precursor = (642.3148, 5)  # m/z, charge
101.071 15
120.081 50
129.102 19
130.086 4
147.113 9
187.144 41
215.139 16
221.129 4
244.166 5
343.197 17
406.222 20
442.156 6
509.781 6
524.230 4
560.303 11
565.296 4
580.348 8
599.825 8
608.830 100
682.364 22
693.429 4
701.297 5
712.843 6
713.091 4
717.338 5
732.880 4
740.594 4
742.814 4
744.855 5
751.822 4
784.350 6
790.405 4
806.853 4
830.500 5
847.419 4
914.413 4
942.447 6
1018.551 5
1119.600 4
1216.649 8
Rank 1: TIQPNDDVNKSQSSNDTFPTGMHIAAYKK 0.99
Mods: none
Calculated mass: 3206.5302 Da
Backbone bonds with an ion: 13 of 28
Protein: Fumarate hydratase class II (fumC, F0RAG1)
Organism: Cellulophaga lytica
Ion assignments: 101.07 = Imm-Q; 120.08 = Imm-F; 129.10 = y1-H2O; 130.09 = y1-NH3; 147.11 = y1; 187.14 = a2; 215.14 = b2; 343.20 = b3; 406.22 = y11+++; 442.16 = internal PNDD; 509.78 = y9++; 524.23 = internal PTGMH; 560.30 = y10++; 580.35 = y5; 599.83 = y11-H2O++; 608.83 = y11++; 682.36 = y12++; 693.43 = y6; 732.88 = y13++; 784.35 = b7; 790.41 = y14++; 847.42 = y15++; 914.41 = b17-NH3++; 1018.55 = y9; 1119.60 = y10; 1216.65 = y11

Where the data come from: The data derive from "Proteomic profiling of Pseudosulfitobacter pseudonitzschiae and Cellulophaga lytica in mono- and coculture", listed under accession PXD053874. The study's record names Cellulophaga lytica and Pseudosulfitobacter pseudonitzschiae. Sample details: material: cells from agar colonies; medium: RMAR agar (1.2% agar). Digestion protease: trypsin. Fragmentation was carried out by HCD, with Orbitrap Exploris 480 as the instrument.